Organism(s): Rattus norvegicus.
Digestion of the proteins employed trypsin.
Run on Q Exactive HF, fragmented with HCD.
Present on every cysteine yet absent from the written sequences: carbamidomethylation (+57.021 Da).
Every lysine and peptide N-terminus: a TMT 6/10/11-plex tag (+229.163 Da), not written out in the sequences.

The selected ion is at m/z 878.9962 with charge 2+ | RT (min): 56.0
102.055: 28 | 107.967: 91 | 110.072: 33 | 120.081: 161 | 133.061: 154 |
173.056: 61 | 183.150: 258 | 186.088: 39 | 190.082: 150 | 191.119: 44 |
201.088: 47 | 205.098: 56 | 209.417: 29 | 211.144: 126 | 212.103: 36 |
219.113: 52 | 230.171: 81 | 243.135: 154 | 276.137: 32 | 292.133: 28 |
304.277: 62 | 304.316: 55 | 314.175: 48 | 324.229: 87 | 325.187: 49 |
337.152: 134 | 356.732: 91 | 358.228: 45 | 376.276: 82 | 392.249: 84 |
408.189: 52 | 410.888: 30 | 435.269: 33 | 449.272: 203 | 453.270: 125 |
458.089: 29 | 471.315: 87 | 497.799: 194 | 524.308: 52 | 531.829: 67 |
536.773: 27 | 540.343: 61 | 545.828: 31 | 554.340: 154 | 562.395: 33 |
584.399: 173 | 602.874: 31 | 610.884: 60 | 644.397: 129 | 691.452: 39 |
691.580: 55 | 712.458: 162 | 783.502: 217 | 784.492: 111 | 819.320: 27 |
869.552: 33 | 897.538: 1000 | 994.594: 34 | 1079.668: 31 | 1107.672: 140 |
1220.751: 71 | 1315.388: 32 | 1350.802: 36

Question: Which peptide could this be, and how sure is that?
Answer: QLLQANPILEAFGN
ID confidence: very high, 98%

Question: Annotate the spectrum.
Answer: 102.055 immonium E, 120.081 immonium F, 133.061 y1, 173.056 y2-NH3, 183.150 internal-PI-CO, 186.088 internal-AN, 190.082 y2, 191.119 internal-AF-CO, 201.088 internal-EA, 205.098 internal-FG, 211.144 internal-PI, 212.103 internal-NP, 219.113 internal-AF, 230.171 tag ion, 243.135 internal-LE, 276.137 internal-AFG, 324.229 internal-PIL, 325.187 internal-NPI, 337.152 y3, 358.228 b1, 408.189 y4, 453.270 internal-PILE, 471.315 b2, 524.308 internal-PILEA, 584.399 b3, 712.458 b4, 783.502 b5, 897.538 b6, 994.594 b7, 1107.672 b8, 1220.751 b9

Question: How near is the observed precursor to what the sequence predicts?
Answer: Referenced to the computed m/z of 878.9934, the error is +3.2 ppm.

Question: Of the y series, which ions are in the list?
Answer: y1, y2, y3 and y4.

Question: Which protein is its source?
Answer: Myosin-11 (Fragments) (Myh11, Q63862), residues 80 to 93; it is shared, with other genes numbering 5.